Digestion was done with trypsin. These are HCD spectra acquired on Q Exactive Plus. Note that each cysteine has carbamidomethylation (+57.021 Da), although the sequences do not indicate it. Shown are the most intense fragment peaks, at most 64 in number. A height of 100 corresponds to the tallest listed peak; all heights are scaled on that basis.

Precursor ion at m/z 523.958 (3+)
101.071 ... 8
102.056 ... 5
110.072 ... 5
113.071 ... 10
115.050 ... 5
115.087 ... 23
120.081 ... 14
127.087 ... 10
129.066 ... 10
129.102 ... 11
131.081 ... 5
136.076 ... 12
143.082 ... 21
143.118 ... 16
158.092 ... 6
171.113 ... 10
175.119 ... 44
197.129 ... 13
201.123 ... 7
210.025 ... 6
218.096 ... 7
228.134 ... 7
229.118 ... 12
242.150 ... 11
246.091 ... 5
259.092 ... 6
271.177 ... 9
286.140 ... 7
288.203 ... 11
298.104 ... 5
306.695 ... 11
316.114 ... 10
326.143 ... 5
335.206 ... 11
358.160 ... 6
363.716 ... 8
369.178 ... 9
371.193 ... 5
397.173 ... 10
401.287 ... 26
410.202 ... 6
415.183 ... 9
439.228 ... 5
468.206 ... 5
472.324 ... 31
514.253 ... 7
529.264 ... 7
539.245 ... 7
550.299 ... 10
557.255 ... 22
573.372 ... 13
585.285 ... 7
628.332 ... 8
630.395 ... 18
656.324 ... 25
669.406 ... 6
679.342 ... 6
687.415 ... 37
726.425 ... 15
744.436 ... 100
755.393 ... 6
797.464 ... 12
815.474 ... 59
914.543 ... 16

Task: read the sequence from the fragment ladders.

In neutral form, the 3+ precursor at m/z 523.958 has a mass of 1568.852 Da.

y ladder (C-terminus first), start = water + proton (19.018):
y1 175.119: +156.101 = R
y2 288.203: +113.084 = L/I
y3 401.287: +113.084 = L/I
y4 472.324: +71.037 = A
y5 573.372: +101.048 = T
y6 630.395: +57.023 = G
y7 687.415: +57.020 = G
y8 744.436: +57.021 = G
y9 815.474: +71.038 = A
y10 914.543: +99.069 = V
How far from the last y ion to MH+? 655.32 = an unread stretch

The b ladder begins at 1.007 (a proton) and is read from the N-terminus:
b2 143.082: +142.075 = possibly A + A
b3 242.150: +99.068 = V
b4 371.193: +129.043 = E
b ion 557.255: +186.062 = a gap that may be W, or A + D, or E + G (this step gives no order)
b ion 656.324: +99.069 = V
b ion 755.393: +99.069 = V

These singly charged ions give only part of the sequence: [142.075]VE[186.062]VVAGGGTALLR. Any L could be I.

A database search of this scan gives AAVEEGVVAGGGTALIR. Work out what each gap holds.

The gap of 142.075 is AA, calculated 142.074.
The gap of 186.062 is EG, calculated 186.064.
Calculated mass 1568.852 Da; observed 1568.852 Da.

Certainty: 0.99
Annotation: int AG-CO at 101.071 | imm(E) at 102.056 | int GG at 115.050 | a2 at 115.087 | int AG at 129.066 | b2 at 143.082 | int AV-CO at 143.118 | y1-NH3 at 158.092 | int AV at 171.113 | y1 at 175.119 | int VE-CO at 201.123 | int VAG at 228.134 | int VE at 229.118 | b3 at 242.150 | int EE at 259.092 | y2-NH3 at 271.177 | int EGV at 286.140 | y2 at 288.203 | int EEG-H2O at 298.104 | y6-H2O++ at 306.695 | int EEG at 316.114 | y7-H2O++ at 335.206 | int VEE at 358.160 | y8-H2O++ at 363.716 | b4 at 371.193 | y3 at 401.287 | int VEEG at 415.183 | y4 at 472.324 | a6 at 529.264 | b6-H2O at 539.245 | b6 at 557.255 | y5 at 573.372 | a7 at 628.332 | y6 at 630.395 | b7 at 656.324 | y7-H2O at 669.406 | y7 at 687.415 | y8-H2O at 726.425 | y8 at 744.436 | b8 at 755.393 | y9-H2O at 797.464 | y9 at 815.474 | y10 at 914.543